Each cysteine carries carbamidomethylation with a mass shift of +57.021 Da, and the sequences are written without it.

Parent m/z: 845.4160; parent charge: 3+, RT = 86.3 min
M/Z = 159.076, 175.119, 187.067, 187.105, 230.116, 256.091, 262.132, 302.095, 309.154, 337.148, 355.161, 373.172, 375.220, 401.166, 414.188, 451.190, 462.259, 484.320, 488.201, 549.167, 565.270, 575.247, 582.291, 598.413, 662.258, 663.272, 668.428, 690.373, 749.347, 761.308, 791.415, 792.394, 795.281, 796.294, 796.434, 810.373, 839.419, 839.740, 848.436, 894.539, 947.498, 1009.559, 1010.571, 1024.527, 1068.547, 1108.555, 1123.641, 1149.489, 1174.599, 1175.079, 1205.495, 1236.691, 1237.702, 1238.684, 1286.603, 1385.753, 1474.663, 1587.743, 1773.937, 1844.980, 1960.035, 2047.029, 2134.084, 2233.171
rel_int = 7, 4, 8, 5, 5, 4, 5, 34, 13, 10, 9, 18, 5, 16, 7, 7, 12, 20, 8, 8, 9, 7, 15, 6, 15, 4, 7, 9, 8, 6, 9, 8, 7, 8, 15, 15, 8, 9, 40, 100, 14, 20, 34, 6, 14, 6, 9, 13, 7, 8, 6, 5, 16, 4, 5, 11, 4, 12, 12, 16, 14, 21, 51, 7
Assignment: DADVSSDAMTRPVELVGTVESIDK (99%)
Mods: none | Elemental formula: C105H176N28O42S | Calculated mass: 2533.2218 Da | Precursor error: +1.7 ppm | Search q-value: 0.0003 | Precursor neutral mass: 2533.226 Da | Order not shown by the fragments: D1-A2, M9-R11, P12-E14, V19-E20, I22-K24
Fragment matches:
a2 159.08
b3 302.10
a4 373.17
y3 375.22
b4 401.17
y4 462.26
b5 488.20
b11++ 575.25
y6 690.37
b8 761.31
y7 791.42
precursor-H2O+++ 839.42
precursor-NH3+++ 839.74
y8 848.44
y9 947.50
y21-NH3++ 1108.56
b11 1149.49
y22++ 1174.60
y13 1385.75
b14 1474.66
b15 1587.74
y16 1773.94
y17 1844.98
y18 1960.04
y19 2047.03
y20 2134.08
y21 2233.17

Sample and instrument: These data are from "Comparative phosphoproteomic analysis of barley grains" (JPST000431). The study asks how abscisic acid signalling through protein phosphorylation changes during after-ripening, when barley seed dormancy is lost. Phosphoproteomes of embryos from barley grains were compared. Experimental condition: organism: Hordeum vulgare; material: seed embryo; extract: phosphopeptide enrichment (HAMMOC). The sample was digested using trypsin. Measurements were performed with TripleTOF 5600 as the instrument.